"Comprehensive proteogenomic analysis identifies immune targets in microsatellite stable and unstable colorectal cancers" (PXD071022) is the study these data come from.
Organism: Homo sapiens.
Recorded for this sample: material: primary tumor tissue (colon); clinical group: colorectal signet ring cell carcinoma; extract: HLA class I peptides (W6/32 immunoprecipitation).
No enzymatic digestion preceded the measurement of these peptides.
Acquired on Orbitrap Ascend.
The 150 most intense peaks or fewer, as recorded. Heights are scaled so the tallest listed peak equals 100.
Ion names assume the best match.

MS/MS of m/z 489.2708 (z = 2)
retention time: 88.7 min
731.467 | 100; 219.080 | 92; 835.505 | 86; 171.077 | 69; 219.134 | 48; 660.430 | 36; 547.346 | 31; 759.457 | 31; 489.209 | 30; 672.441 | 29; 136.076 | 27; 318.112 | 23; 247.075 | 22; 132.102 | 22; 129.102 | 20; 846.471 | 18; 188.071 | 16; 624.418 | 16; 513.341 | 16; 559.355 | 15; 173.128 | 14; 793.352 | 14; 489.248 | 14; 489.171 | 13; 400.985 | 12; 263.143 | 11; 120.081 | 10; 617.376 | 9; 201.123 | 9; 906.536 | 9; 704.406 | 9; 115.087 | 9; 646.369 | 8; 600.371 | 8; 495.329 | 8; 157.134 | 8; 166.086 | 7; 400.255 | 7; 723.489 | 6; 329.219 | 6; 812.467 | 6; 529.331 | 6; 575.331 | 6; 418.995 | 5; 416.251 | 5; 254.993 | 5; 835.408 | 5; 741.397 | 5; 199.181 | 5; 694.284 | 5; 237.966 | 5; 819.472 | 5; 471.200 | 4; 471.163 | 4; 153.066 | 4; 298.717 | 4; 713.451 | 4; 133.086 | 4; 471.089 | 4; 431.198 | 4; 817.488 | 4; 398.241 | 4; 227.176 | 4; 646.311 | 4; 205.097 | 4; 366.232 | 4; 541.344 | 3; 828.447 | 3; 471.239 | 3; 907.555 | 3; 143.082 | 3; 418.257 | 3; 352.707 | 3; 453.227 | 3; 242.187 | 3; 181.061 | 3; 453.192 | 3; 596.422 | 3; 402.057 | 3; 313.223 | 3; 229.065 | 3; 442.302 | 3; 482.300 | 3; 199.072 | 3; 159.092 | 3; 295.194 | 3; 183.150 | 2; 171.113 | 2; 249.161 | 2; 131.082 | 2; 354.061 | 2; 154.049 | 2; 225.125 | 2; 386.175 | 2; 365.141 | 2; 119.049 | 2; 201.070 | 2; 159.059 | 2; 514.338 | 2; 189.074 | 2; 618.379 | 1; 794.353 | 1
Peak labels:
mz,ion
132.102,y1
201.123,y2-H2O
219.080,a2
219.134,y2
229.065,b2-H2O
247.075,b2
313.223,int(ALK)
318.112,b3
329.219,int(LKS)
400.255,int(ALKS)
416.251,int(KSLS)
431.198,b4
442.302,int(LKSL)
529.331,y5-H2O
547.346,y5
660.430,y6
713.451,y7-H2O
731.467,y7
741.397,b7-H2O
Proposed peptides:
- DMALKSLSL	confident, 99%
Modifications: none; Molecular formula: C42H76N10O14S; Calculated monoisotopic mass: 976.5263 Da; Share of listed intensity explained: 37%; Bond coverage: 5 of 8; From protein: Unhealthy ribosome biogenesis protein 2 homolog (URB2, Q14146); Organism: Homo sapiens; Neutral mass: 976.527 Da; Residues whose order the peaks leave open: D1-M2, K5-L7
Looks chimeric with: AAYLRALSL [z=2] - b2 143.082, y5 559.355, b5 575.331, b6 646.369, y6 672.441, y7 835.505, y8 906.536